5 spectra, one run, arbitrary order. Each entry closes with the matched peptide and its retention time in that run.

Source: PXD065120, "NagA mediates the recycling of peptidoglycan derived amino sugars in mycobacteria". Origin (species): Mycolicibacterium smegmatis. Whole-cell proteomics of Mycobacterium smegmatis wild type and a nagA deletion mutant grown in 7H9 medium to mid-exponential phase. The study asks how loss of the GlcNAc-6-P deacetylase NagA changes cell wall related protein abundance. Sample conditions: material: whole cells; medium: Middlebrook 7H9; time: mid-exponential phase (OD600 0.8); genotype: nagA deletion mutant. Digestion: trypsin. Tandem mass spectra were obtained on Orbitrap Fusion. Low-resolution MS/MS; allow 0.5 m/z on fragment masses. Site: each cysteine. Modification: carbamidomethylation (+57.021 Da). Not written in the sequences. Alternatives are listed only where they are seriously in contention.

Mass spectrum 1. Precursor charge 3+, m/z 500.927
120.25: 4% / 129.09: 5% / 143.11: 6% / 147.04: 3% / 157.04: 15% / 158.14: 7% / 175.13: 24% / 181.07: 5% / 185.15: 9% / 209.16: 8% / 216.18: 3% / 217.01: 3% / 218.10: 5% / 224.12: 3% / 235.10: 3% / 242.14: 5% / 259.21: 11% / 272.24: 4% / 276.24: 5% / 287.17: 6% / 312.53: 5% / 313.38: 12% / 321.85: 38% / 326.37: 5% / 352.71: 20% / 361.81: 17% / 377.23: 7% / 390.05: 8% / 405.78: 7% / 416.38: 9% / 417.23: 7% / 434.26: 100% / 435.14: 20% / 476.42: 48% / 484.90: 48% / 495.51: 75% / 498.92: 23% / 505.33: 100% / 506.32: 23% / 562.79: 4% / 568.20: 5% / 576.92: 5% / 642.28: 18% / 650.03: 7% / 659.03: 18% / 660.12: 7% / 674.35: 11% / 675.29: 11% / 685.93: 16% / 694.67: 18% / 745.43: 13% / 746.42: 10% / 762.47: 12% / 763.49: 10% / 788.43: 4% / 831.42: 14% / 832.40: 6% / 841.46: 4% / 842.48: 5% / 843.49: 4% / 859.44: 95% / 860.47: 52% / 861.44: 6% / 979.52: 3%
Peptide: LAFRGEANHAGTTR 0.99
Peak assignments: 175.13 y1, 276.24 y2, 377.23 y3, 434.26 y4, 505.33 y5, 642.28 y6, 321.85 y6(2+), 659.03 y12(2+), 694.67 y13(2+), 185.15 b2, 674.35 b6, 745.43 b7, 859.44 b8, 498.92 b9(2+), 562.79 b11(2+), 259.21 y2-NH3, 841.46 b8-H2O, 979.52 b9-NH3, 157.04 y1-H2O or a2, 435.14 y4 13C, 506.32 y5 13C, 860.47 b8 13C
Eluted at 21.8 min

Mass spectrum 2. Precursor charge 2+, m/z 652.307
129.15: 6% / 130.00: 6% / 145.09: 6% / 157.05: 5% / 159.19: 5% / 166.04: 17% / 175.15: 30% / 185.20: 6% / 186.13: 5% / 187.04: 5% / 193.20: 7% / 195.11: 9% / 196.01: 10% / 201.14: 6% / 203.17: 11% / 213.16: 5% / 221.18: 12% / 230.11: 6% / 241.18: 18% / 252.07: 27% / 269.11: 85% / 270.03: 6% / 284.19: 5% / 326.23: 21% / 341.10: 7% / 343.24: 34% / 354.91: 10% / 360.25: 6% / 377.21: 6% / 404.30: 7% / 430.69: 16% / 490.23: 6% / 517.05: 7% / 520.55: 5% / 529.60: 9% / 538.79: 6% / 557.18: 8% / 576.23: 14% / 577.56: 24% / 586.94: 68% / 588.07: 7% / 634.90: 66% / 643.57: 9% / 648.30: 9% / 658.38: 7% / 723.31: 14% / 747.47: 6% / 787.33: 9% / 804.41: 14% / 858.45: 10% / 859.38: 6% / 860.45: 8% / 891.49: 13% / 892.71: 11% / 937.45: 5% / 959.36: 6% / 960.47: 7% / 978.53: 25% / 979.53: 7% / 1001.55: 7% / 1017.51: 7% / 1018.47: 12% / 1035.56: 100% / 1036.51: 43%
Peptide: MHGSSGVASLSDR 0.99
Peak assignments: 175.15 y1, 377.21 y3, 490.23 y4, 648.30 y6, 747.47 y7, 804.41 y8, 891.49 y9, 978.53 y10, 1035.56 y11, 586.94 y12(2+), 269.11 b2, 326.23 b3, 557.18 b6, 157.05 y1-H2O, 360.25 y3-NH3, 787.33 y8-NH3, 960.47 y10-H2O, 1017.51 y11-H2O, 1018.47 y11-NH3, 252.07 b2-NH3, 241.18 a2, 643.57 precursor-H2O(2+), 979.53 y10 13C, 1036.51 y11 13C
Eluted at 23.6 min

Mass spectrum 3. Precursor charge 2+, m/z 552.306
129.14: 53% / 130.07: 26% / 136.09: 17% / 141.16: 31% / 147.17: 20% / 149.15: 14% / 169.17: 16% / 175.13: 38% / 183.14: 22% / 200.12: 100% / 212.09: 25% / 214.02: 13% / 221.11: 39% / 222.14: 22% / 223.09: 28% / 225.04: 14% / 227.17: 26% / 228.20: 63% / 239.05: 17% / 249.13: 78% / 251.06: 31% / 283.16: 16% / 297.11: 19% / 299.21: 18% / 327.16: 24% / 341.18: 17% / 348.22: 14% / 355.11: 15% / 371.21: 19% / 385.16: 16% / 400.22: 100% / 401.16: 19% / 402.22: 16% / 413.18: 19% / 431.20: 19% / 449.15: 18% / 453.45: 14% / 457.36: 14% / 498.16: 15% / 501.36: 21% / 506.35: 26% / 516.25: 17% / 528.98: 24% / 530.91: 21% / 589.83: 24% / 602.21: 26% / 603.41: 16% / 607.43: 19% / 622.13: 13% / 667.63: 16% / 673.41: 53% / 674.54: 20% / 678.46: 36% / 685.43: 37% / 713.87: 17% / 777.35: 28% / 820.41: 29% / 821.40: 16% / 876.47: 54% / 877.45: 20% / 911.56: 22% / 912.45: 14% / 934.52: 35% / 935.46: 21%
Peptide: NIVVATGTGSGK 0.99
Peak assignments: 147.17 y1, 348.22 y4, 449.15 y5, 506.35 y6, 607.43 y7, 678.46 y8, 777.35 y9, 876.47 y10, 228.20 b2, 327.16 b3, 129.14 y1-H2O, 431.20 y5-H2O, 200.12 a2, 299.21 a3, 877.45 y10 13C
Eluted at 26.3 min

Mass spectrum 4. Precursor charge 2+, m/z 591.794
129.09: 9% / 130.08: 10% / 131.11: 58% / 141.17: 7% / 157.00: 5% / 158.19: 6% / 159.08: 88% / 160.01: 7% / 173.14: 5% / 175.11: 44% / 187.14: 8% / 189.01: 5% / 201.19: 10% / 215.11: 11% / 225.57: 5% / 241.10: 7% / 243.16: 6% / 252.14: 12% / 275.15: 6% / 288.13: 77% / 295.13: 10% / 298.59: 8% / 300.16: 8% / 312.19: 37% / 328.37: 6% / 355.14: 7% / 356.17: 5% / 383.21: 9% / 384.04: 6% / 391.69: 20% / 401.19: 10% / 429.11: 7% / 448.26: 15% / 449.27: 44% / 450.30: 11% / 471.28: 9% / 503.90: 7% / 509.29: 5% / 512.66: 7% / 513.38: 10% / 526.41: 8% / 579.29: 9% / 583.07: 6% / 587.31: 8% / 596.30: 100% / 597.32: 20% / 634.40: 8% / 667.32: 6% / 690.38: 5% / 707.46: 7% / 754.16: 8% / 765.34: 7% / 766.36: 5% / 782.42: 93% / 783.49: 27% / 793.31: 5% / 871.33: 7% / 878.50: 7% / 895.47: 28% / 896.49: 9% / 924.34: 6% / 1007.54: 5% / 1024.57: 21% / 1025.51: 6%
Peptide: SAELWFHHR 0.99
Peak assignments: 175.11 y1, 312.19 y2, 449.27 y3, 596.30 y4, 298.59 y4(2+), 782.42 y5, 391.69 y5(2+), 895.47 y6, 448.26 y6(2+), 1024.57 y7, 288.13 b3, 401.19 b4, 587.31 b5, 871.33 b7, 158.19 y1-NH3, 295.13 y2-NH3, 579.29 y4-NH3, 765.34 y5-NH3, 878.50 y6-NH3, 1007.54 y7-NH3, 141.17 b2-H2O, 383.21 b4-H2O, 131.11 a2, 450.30 y3 13C, 597.32 y4 13C, 783.49 y5 13C, 896.49 y6 13C, 1025.51 y7 13C
Eluted at 30.6 min

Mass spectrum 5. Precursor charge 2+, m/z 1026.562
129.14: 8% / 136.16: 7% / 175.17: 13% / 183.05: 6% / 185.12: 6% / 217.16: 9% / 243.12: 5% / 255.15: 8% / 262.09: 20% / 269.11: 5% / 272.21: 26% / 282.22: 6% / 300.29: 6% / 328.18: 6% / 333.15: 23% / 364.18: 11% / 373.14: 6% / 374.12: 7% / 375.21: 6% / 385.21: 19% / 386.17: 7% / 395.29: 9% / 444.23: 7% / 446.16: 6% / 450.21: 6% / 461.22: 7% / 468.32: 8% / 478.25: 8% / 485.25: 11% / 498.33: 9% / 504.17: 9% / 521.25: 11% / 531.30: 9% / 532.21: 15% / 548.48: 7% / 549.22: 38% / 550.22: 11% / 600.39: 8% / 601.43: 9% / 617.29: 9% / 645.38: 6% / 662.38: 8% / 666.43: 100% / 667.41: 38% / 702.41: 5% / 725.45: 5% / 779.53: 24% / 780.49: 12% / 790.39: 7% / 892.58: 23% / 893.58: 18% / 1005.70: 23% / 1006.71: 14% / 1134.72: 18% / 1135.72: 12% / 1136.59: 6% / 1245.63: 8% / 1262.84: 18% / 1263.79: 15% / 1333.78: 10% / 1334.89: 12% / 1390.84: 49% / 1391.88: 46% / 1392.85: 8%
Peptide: SEM[+15.9949]NAIGAQEILLPALLPR 0.99
Peak assignments: 175.17 y1, 272.21 y2, 385.21 y3, 498.33 y4, 666.43 y6, 779.53 y7, 892.58 y8, 1005.70 y9, 1134.72 y10, 1262.84 y11, 1333.78 y12, 1390.84 y13, 217.16 b2, 364.18 b3, 478.25 b4, 549.22 b5, 662.38 b6, 790.39 b8, 255.15 y2-NH3, 461.22 b4-NH3, 531.30 b5-H2O, 532.21 b5-NH3, 645.38 b6-NH3, 702.41 b7-NH3, 450.21 a4, 521.25 a5, 1245.63 a12, 386.17 y3 13C, 550.22 b5 13C, 667.41 y6 13C, 780.49 y7 13C, 1006.71 y9 13C, 1135.72 y10 13C, 1263.79 y11 13C, 1391.88 y13 13C
Eluted at 103.9 min